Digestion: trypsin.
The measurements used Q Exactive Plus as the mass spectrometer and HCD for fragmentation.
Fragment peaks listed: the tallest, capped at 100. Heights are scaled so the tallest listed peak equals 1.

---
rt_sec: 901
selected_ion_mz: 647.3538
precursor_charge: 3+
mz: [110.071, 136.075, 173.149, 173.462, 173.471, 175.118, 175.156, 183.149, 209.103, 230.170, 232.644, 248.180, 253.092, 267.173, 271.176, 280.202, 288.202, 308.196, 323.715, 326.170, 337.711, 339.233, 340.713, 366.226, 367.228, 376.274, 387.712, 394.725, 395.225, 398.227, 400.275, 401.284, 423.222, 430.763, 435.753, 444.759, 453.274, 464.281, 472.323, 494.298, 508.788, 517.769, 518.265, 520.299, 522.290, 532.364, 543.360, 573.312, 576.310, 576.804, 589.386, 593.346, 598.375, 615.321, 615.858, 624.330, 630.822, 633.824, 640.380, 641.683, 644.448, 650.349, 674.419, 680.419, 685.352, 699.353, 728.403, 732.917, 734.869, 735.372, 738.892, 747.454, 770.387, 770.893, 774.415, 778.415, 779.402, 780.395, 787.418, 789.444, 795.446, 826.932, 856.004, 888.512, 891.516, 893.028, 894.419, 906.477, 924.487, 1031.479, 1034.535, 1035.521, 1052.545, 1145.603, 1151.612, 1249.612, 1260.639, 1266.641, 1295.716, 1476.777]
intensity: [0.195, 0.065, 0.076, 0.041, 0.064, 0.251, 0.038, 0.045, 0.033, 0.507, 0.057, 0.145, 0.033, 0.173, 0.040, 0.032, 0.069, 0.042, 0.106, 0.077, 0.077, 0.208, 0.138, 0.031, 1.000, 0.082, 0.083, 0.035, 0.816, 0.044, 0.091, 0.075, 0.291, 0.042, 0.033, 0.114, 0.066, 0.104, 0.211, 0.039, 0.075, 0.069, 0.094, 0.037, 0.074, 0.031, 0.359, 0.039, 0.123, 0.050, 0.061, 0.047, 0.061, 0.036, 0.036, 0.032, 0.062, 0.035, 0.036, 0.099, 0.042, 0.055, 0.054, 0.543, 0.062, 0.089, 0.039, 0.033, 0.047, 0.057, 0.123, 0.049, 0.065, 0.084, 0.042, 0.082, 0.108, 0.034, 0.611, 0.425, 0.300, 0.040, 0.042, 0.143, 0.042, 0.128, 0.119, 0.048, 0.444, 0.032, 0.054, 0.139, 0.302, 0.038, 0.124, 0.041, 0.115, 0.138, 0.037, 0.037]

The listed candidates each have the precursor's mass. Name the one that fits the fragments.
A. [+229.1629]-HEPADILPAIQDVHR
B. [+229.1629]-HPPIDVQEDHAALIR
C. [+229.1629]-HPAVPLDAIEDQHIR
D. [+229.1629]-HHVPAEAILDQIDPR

The answer is B. Looking at matched b and y ions, we get 4 for A, 36 for B, 10 for C and 3 for D.

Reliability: 0.99
Assigned peaks: 175.118 = y1, 288.202 = y2, 401.284 = y3, 472.323 = y4, 543.360 = y5, 680.419 = y6, 340.713 = y6^2, 795.446 = y7, 398.227 = y7^2, 924.487 = y8, 1052.545 = y9, 1151.612 = y10, 576.310 = y10^2, 1266.641 = y11, 633.824 = y11^2, 1476.777 = y13, 738.892 = y13^2, 787.418 = y14^2, 367.228 = b1, 464.281 = b2, 232.644 = b2^2, 674.419 = b4, 337.711 = b4^2, 789.444 = b5, 395.225 = b5^2, 888.512 = b6, 444.759 = b6^2, 508.788 = b7^2, 1145.603 = b8, 573.312 = b8^2, 1260.639 = b9, 630.822 = b9^2, 699.353 = b10^2, 734.869 = b11^2, 770.387 = b12^2, 826.932 = b13^2, 271.176 = y2-17, 778.415 = y7-17, 906.477 = y8-18, 1034.535 = y9-18, 1035.521 = y9-17, 517.769 = y9-18^2, 518.265 = y9-17^2, 1249.612 = y11-17, 435.753 = b6-18^2, 339.233 = a1, 641.683 = prec-17^3, 209.103 = int. HA, 253.092 = int. DH, 308.196 = int. PPI, 326.170 = int. PID, 423.222 = int. PPID, 522.290 = int. PPIDV, 650.349 = int. PPIDVQ, 110.071 = immonium H, 230.170 = whole tag, 735.372 = b11^2 iso1, 770.893 = b12^2 iso1